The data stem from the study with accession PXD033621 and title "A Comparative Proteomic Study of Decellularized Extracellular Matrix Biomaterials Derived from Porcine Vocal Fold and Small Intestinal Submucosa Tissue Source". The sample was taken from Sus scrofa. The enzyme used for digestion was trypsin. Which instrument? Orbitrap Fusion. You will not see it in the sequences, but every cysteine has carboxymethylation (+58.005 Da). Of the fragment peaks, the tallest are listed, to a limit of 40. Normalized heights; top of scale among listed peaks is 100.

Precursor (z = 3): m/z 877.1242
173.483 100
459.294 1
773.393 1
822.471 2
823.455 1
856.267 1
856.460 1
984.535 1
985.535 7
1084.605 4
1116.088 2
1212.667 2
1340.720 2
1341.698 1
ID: VGNEYVTKGQNVQQVYYSIGALAK 90%
PTMs: none
Formula: C118H185N31O37
Mass error: -1.5 ppm
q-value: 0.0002
Stretches of unproven order: V1-V6, T7-V12, Y17-I19, G20-K24
Matched peaks:
m/z 985.535: y9
m/z 1084.605: y10
m/z 822.471: y8
m/z 1212.667: y11
m/z 1340.720: y12
m/z 459.294: y5
m/z 773.393: b14^2
m/z 984.535: y18^2